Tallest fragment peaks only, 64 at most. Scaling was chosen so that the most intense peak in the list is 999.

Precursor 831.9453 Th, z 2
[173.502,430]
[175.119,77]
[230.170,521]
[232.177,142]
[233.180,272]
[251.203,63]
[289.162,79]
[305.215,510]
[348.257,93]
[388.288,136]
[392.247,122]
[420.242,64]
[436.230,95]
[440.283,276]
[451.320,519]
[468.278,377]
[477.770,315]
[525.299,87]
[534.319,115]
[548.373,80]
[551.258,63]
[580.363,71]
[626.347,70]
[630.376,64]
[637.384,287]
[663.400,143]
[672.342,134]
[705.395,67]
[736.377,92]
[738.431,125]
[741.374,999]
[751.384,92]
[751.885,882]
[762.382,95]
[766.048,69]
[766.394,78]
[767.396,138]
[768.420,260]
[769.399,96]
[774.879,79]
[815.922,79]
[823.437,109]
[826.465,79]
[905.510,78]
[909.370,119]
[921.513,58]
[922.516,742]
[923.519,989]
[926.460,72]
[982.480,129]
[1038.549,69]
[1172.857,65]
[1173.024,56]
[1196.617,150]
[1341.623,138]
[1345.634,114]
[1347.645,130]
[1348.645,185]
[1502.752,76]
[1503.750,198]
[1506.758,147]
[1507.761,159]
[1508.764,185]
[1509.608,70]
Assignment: [TMTpro]-YGTDPSTGEK[TMTpro]
Match probability: 99%
Close rivals: -
Mods: a TMTpro tag on the N-terminus and a TMTpro tag on K10 | Elemental formula: C60[13C]14H117N13[15N]4O25 | Precursor error: +0.2 ppm | Cleavages seen: 8 of 9 | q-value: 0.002 | From protein: RING-type E3 ubiquitin-protein ligase PPIL2 (Ppil2, A6JSN3) | Residues: 73-82 | Observed mass: 1661.876 Da | Order not fixed by the main ion series: P5-S6
Annotated peaks: [(451.320, "y1 +K[TMTpro]"), (580.363, "y2 +E"), (637.384, "y3 +G"), (738.431, "y4 +T"), (922.516, "y6 +PS"), (468.278, "b1 +[TMTpro]-Y"), (525.299, "b2 +G"), (626.347, "b3 +T"), (741.374, "b4 +D"), (440.283, "a1"), (823.437, "precursor-17^2"), (305.215, "intact tag")]

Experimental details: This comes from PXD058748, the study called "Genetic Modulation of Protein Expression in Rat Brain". Biological source: Rattus norvegicus. Experimental condition: material: whole brain. Protein cleavage by trypsin. Instrument: Orbitrap Fusion (fragmentation by HCD).